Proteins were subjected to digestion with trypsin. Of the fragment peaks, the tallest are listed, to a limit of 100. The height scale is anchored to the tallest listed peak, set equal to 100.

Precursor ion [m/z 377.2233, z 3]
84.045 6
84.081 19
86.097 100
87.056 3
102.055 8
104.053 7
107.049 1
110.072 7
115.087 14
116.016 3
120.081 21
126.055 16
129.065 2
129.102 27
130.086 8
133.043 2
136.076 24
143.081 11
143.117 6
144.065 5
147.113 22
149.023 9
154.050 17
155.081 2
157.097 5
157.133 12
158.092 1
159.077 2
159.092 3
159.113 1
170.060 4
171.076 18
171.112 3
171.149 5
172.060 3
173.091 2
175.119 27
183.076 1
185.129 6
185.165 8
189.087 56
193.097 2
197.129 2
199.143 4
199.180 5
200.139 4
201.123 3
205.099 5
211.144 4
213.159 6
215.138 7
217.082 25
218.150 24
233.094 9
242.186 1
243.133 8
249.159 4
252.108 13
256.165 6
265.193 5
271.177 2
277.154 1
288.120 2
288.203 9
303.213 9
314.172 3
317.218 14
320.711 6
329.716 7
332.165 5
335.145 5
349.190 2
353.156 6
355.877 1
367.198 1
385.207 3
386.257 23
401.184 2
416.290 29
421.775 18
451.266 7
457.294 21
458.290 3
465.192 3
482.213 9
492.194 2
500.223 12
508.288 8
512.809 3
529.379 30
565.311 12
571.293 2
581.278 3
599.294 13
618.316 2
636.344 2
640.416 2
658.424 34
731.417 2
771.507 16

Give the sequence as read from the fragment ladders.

Precursor record: m/z 377.2233 | charge 3+ | neutral mass 1128.648 Da.

y series, read from the C-terminus, beginning at water plus a proton (19.018):
y1 175.119: +156.101 = R
y2 303.213: +128.094 = K
y4 529.379: +226.166 = tentatively L/I + L/I
y5 658.424: +129.045 = E
y6 771.507: +113.083 = L/I
Taking the last y ion from MH+ leaves 358.15 = residues left unassigned

b series, N-terminal residue first, counted from a proton (1.007):
b2 217.082: +216.075 = a gap consistent with D + T, or E + S
b3 288.120: +71.038 = A

The complement of y 771.507 lies 71.04 from b 288.120: A

Sequence with mass gaps: {216.075}AALE{226.166}KR. L = Leu or Ile.

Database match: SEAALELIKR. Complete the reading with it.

SE accounts for the 216.075 gap (calc. 216.075).
LI accounts for the 226.166 gap (calc. 226.168).
Whole peptide: calculated 1128.650 Da, measured 1128.648.

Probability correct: 99%
Assigned peaks:
| m/z | ion |
|---|---|
| 175.119 | y1 +R |
| 303.213 | y2 +K |
| 529.379 | y4 +LI |
| 265.193 | y4++ |
| 658.424 | y5 +E |
| 329.716 | y5++ |
| 771.507 | y6 +L |
| 386.257 | y6++ |
| 421.775 | y7++ +A |
| 457.294 | y8++ +A |
| 217.082 | b2 +SE |
| 288.120 | b3 +A |
| 158.092 | y1-NH3 |
| 200.139 | y3-NH3++ |
| 640.416 | y5-H2O |
| 320.711 | y5-H2O++ |
| 512.809 | y9-H2O++ |
| 189.087 | a2 |
| 115.087 | int. AA-CO |
| 143.081 | int. AA |
| 157.133 | int. AL-CO |
| 185.129 | int. AL |
| 215.138 | int. LE-CO |
| 242.186 | int. IK |
| 243.133 | int. LE |
| 256.165 | int. AAL |
| 314.172 | int. ALE |
| 385.207 | int. EAAL |
| 84.045 | Imm-E-H2O |
| 84.081 | Imm-K-NH3 |
| 86.097 | Imm-L/I |
| 102.055 | Imm-E |